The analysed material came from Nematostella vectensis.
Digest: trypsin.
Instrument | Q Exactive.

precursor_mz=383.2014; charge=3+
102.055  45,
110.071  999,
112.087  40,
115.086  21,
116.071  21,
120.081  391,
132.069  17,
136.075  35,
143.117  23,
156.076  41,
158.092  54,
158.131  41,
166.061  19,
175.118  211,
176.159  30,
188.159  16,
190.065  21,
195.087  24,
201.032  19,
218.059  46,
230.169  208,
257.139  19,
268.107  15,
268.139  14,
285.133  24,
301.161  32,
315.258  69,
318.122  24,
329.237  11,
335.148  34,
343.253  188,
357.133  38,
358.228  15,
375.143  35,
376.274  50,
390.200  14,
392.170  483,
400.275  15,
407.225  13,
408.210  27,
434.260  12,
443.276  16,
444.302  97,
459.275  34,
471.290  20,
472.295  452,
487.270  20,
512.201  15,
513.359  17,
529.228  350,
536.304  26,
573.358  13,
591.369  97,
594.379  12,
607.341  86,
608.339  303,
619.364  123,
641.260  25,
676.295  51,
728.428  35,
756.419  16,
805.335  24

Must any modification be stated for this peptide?
Yes. On the peptide: a TMT 6/10/11-plex tag on the N-terminus and carbamidomethylation on C6.

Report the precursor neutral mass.
1146.582 Da, which is the difference m/z − 1.00728 multiplied by 3.

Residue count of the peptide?
Residues: 7.

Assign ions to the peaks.
102.055 is imm E | 110.071 is imm H | 112.087 is imm R-NH3 | 120.081 is imm F | 158.092 is y(1)-NH3 | 175.118 is y(1) | 190.065 is GC[Carbamidomethyl]-CO internal | 195.087 is HG internal | 218.059 is GC[Carbamidomethyl] internal | 230.169 is whole tag | 257.139 is FH-CO internal | 285.133 is FH internal | 315.258 is a(1) | 318.122 is y(2)-NH3 | 335.148 is y(2) | 343.253 is b(1) | 375.143 is y(3)-NH3 | 392.170 is y(3) | 407.225 is b(5)^2+ | 444.302 is a(2) | 472.295 is b(2) | 512.201 is y(4)-NH3 | 529.228 is y(4) | 591.369 is a(3) | 619.364 is b(3) | 676.295 is y(5) | 728.428 is a(4) | 756.419 is b(4) | 805.335 is y(6)

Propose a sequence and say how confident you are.
[TMT6plex]-LEFHGC[Carbamidomethyl]R, probability 0.99

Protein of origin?
F5/8 type C domain-containing protein (NEMVEDRAFT_v1g105429, A7S5M9), residues 141 to 147.